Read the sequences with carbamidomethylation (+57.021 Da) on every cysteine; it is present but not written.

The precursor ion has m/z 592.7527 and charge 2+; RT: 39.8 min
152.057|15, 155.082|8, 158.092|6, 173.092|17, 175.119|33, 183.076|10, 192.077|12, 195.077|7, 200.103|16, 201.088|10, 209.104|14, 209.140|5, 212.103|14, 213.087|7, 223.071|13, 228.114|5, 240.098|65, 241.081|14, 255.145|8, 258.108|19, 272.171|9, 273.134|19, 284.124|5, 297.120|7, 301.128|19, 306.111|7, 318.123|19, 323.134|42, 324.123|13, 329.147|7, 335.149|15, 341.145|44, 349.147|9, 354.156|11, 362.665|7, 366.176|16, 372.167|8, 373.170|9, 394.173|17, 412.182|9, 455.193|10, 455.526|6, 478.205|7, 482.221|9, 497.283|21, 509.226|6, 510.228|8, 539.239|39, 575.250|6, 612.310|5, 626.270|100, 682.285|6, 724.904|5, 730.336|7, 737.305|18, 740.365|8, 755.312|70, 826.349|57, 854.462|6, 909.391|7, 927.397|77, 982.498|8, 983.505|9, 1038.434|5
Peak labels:
y1+ +R 175.119
y2+ +C 335.149
y3+ +F 482.221
y4+ +G 539.239
y5+ +S 626.270
y6+ +E 755.312
y7+ +A 826.349
y8+ +T 927.397
b2+ +EQ 258.108
y1-NH3+ 158.092
y2-NH3+ 318.123
y6-H2O+ 737.305
y8-H2O+ 909.391
y8-H2O++ 455.193
y9-NH3+ 1038.434
b2-H2O+ 240.098
b2-NH3+ 241.081
b3-H2O+ 341.145
b4-H2O+ 412.182
int(TA-H2O) 155.082
int(TA) 173.092
int(AE-H2O) 183.076
int(AE) 201.088
Peptide: EQTAESGFCR
Estimated confidence: confident
Modifications: only the fixed ones; Molecular formula: C47H73N15O19S; Theoretical neutral mass: 1183.4928 Da; Error: -1.6 ppm; Explained intensity: 61%; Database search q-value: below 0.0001; Protein match: Non-ribosomal peptide synthase (SPO0849, Q5LV53); Organism: Ruegeria pomeroyi; Precursor neutral mass: 1183.491 Da; Order not fixed by the main ion series: E1-Q2
Likely interfering peptide: AQELQDGPAPR, 2+, precursor 591.30. Ions: b2+ 200.103, y2+ 272.171, b3+ 329.147, y5+ 497.283, y6+ 612.310, y7+ 740.365, y9+ 982.498

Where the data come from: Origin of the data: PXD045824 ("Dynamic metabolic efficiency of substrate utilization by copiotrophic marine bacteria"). The study's record names Alteromonas macleodii and Ruegeria pomeroyi DSS-3. Sample conditions: strain: DSS-3; material: cells; medium: glucose + acetate. Digestion protease: trypsin. Mass spectrometer used: Orbitrap Fusion.